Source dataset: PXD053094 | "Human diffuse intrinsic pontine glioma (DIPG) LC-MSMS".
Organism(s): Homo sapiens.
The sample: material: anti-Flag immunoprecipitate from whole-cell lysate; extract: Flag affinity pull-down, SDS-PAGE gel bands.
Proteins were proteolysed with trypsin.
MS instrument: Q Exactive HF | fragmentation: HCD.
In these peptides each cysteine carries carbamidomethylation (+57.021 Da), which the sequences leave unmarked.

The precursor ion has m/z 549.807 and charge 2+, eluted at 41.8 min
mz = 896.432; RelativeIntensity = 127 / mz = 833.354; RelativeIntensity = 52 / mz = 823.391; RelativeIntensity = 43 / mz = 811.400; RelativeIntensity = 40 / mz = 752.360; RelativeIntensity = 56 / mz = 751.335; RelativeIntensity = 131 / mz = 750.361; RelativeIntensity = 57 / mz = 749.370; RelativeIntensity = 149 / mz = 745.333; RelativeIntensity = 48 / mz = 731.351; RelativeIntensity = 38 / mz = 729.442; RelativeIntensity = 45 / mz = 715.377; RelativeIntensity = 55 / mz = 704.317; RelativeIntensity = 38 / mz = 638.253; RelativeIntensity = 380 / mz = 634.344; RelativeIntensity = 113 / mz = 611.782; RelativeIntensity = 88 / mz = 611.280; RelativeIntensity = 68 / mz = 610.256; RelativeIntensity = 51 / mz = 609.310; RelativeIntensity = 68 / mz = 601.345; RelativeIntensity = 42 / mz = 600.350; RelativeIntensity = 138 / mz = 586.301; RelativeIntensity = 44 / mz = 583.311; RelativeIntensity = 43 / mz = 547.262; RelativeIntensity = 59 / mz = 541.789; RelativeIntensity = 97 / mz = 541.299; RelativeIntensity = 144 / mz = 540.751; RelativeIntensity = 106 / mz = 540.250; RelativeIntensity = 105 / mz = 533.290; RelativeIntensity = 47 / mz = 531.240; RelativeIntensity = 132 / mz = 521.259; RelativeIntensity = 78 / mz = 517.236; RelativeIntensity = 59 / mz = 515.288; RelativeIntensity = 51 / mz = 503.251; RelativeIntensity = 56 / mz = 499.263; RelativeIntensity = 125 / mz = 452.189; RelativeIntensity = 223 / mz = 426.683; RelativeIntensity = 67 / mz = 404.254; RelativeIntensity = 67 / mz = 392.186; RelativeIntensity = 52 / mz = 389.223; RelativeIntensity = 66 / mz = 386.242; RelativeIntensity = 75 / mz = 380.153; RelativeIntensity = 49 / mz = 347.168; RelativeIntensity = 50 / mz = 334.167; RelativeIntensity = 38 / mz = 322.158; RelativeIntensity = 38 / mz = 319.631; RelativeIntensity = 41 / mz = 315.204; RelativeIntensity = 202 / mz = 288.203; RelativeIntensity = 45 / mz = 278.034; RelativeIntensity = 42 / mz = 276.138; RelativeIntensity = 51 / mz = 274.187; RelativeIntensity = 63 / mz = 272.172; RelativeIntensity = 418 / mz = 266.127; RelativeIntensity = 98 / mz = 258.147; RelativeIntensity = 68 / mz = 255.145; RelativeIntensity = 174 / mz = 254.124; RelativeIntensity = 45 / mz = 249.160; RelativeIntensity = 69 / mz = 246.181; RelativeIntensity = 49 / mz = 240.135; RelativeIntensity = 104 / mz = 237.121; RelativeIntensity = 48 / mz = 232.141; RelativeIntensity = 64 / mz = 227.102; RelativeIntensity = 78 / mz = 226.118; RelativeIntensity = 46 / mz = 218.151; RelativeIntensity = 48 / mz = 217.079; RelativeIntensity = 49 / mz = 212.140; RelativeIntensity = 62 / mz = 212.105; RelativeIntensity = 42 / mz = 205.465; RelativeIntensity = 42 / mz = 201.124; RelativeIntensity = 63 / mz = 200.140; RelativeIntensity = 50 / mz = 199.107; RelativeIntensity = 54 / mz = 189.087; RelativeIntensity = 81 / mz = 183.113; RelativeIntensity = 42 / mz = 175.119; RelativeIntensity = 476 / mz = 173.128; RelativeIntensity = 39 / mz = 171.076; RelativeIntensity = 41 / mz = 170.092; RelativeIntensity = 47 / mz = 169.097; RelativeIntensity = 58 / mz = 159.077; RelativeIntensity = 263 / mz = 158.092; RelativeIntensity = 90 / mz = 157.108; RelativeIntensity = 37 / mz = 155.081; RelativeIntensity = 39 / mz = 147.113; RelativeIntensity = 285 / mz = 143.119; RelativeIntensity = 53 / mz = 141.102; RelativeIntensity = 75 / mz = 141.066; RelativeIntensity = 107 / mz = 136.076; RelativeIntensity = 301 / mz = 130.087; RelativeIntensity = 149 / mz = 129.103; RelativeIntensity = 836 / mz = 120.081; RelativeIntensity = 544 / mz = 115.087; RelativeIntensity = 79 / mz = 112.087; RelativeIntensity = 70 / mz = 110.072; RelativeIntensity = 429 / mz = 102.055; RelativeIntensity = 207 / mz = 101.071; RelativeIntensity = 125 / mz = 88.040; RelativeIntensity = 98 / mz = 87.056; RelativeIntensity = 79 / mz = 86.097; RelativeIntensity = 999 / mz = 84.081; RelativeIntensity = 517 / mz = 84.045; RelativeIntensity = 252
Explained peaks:
* 175.119 = y1 +R
* 288.203 = y2 +I
* 600.350 = y5 +SPQ
* 715.377 = y6 +D
* 499.263 = b4
* 586.301 = b5 +S
* 811.400 = b7 +PQ
* 157.108 = y1-H2O
* 158.092 = y1-NH3
* 583.311 = y5-NH3
* 254.124 = b2-NH3
* 87.056 = a1
* 541.299 = p-NH3 2+
* 84.045 = immonium Q-NH3
* 86.097 = immonium L/I
* 88.040 = immonium D
* 101.071 = immonium Q
* 112.087 = immonium R-NH3
Call: NRLDSPQIR (prob. 0.98)
Elemental formula: C45H79N17O15; Theoretical neutral mass: 1097.5942 Da; Intensity explained: 24%; Protein match: SLIT-ROBO Rho GTPase-activating protein 2 (SRGAP2, O75044); Observed mass: 1097.599 Da; Stretches of unproven order: N1-L3, P6-Q7